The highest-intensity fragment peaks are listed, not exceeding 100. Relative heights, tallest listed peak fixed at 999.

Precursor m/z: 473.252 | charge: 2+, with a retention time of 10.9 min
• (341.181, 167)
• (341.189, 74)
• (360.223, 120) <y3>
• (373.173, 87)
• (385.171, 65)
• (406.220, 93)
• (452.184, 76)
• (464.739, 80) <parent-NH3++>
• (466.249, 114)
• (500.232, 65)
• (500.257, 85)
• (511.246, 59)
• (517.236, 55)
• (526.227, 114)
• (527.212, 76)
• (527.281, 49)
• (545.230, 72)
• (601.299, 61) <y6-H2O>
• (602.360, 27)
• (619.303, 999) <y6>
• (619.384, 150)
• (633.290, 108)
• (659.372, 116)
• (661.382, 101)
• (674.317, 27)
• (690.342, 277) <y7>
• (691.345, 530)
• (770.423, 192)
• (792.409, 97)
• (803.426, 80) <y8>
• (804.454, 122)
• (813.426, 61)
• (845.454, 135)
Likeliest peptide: AALAGDSNVK (prob. 90%)
Mods: none; Chemical formula: C39H68N12O15; Bond coverage: 4 of 9; From protein: Uncharacterized protein (SAMN05444388_101249, A0A1M5G4F5); Taxon: Flavobacterium johnsoniae; Order taken from the database: G5-S7, N8-K10

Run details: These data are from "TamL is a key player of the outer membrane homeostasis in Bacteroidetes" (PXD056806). organism=Flavobacterium johnsoniae. Sample details: medium: CYE medium. The digest was prepared with trypsin. MS instrument: timsTOF Pro.